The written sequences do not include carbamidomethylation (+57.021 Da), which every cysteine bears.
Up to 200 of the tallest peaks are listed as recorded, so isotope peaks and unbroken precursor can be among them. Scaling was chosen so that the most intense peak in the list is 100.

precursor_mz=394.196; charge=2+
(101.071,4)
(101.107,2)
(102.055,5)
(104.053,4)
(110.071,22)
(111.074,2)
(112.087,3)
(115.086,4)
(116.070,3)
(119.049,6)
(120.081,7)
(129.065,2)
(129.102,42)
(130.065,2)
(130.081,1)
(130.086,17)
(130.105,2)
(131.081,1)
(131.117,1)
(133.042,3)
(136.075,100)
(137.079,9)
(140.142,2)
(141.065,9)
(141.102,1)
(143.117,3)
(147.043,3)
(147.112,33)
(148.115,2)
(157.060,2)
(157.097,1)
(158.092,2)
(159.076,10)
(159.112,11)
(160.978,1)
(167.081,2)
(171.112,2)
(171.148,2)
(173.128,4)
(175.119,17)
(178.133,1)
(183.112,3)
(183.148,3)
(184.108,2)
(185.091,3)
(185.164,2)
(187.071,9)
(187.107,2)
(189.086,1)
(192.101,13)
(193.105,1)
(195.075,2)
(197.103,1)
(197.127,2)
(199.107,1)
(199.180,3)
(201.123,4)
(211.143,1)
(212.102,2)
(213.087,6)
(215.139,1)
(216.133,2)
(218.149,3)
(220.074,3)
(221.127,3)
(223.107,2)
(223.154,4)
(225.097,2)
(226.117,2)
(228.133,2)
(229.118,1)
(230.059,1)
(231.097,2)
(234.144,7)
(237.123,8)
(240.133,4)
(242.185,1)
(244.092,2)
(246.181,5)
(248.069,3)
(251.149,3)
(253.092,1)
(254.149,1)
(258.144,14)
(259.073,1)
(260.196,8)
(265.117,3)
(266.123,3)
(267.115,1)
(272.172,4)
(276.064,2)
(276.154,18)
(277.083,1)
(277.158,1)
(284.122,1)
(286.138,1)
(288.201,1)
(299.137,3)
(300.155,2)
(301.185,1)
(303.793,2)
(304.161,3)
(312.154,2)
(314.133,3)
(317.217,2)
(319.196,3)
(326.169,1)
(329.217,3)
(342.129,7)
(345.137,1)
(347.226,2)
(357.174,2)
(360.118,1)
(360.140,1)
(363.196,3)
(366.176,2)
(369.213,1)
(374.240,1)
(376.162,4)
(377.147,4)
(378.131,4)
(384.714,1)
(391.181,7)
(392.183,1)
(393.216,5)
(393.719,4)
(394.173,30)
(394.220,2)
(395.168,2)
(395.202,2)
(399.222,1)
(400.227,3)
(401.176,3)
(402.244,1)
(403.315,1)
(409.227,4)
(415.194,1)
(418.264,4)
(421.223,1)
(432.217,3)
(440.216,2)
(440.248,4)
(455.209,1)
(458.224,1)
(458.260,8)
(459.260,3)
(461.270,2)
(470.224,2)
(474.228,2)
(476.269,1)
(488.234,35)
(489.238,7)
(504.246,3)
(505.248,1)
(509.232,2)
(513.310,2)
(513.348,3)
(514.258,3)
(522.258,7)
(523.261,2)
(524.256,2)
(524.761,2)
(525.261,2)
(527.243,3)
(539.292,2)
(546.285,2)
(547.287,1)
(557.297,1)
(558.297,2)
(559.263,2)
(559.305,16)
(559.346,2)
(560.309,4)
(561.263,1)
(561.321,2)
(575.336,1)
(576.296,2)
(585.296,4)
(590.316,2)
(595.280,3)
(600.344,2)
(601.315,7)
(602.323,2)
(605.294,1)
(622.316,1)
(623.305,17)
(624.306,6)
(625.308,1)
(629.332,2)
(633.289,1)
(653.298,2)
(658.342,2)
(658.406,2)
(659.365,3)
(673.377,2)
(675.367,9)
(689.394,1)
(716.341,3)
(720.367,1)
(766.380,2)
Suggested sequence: ADIPDEK, 0.99
Molecular formula: C33H54N8O14 | Calculated mass: 786.3759 Da | Backbone bonds with an ion: 6 of 6 | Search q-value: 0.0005
Fragment matches:
147.112  y1
276.154  y2
391.181  y3
488.234  y4
601.315  y5
716.341  y6
187.071  b2
300.155  b3
129.102  y1-H2O
130.086  y1-NH3
258.144  y2-H2O
470.224  y4-H2O
159.076  a2
326.169  internal DIP
342.129  internal PDE
455.209  internal IPDE
101.107  immonium K
102.055  immonium E
148.115  y1 iso1
277.158  y2 iso1
392.183  y3 iso1
489.238  y4 iso1
602.323  y5 iso1

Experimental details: The sample under study is from Actinia fragacea. The peptides result from digestion with trypsin. Acquisition instrument: Q Exactive HF.